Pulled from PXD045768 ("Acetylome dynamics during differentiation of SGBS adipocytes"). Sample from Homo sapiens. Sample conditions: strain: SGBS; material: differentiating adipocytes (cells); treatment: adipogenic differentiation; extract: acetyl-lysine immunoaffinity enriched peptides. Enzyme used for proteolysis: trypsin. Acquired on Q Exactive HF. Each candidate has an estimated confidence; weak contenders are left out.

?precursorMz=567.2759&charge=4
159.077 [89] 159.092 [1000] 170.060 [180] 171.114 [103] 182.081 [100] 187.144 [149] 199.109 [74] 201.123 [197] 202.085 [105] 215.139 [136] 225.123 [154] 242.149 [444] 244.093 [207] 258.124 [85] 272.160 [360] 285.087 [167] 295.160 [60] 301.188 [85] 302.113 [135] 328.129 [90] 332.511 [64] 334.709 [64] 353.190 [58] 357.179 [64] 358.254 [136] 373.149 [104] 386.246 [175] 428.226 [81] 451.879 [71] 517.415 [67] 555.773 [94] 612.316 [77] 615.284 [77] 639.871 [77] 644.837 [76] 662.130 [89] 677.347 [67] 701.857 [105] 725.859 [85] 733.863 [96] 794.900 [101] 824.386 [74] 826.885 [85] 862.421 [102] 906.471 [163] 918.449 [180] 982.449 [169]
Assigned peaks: 159.092 [Imm-W]; 225.123 [b2-NH3]; 242.149 [b2]; 301.188 [y3-CH4SO]; 373.149 [int WDA]; 428.226 [b3]; 555.773 [y10++]; 612.316 [y11++]; 701.857 [y13-CH4SO++]; 733.863 [y13++]; 794.900 [y14-CH4SO++]; 824.386 [y7]; 826.885 [y14++]; 862.421 [y15++]; 918.449 [y9-CH4SO]; 982.449 [y9]
Peptide: AK[+42.0106]WDAWNELKGTSKEDAM[+15.9949]K, probability 0.98
Elemental formula: C99H152N26O33S; Monoisotopic mass: 2265.0736 Da; Precursor mass error: +0.4 ppm; Matched intensity: 45%; Backbone bonds with an ion: 9 of 18; Taxon: Homo sapiens; Measured neutral mass: 2265.074 Da; Residues the ladder does not order: A1-K2, N7-E8, G11-T12, S13-K19